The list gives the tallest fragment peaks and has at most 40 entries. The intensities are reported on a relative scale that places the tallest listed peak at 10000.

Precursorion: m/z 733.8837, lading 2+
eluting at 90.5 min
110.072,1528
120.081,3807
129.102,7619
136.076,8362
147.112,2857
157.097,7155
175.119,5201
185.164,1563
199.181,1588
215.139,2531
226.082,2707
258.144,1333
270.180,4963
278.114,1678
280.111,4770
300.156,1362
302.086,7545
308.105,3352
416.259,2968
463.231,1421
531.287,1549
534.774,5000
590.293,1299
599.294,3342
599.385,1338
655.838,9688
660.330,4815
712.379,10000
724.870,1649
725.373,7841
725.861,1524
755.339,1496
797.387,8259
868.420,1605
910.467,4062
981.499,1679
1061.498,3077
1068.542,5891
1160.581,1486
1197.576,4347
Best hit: [+43.0058]-ILEGTLHEDLQR [highly likely, 85%]
PTMs: carbamylation on the N-terminus; Molecular formula: C62H103N19O22; Monoisotopic mass: 1465.7525 Da; Precursor mass error: +0.2 ppm; Share of listed intensity explained: 59%; Cleavages seen: 9 of 11; Measured neutral mass: 1465.753 Da
Identified fragments: 110.072 imm(H), 129.102 a1, 157.097 b1, 175.119 y1, 215.139 int(TL), 270.180 b2, 300.156 int(LEG), 416.259 y3, 531.287 y4, 534.774 y9^2+, 590.293 y10-H2O^2+, 599.294 y10^2+, 655.838 y11^2+, 660.330 y5, 724.870 p-H2O^2+, 725.373 p-NH3^2+, 797.387 y6, 910.467 y7, 1068.542 y9, 1197.576 y10

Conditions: Species of origin: Arabidopsis thaliana. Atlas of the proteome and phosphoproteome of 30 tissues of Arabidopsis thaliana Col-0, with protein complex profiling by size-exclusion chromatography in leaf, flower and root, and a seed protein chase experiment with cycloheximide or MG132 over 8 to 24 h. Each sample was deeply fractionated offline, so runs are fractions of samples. Experimental condition: strain: Columbia-0; genotype: wild type. Digestion was done with trypsin. These are HCD spectra acquired on Q Exactive HF.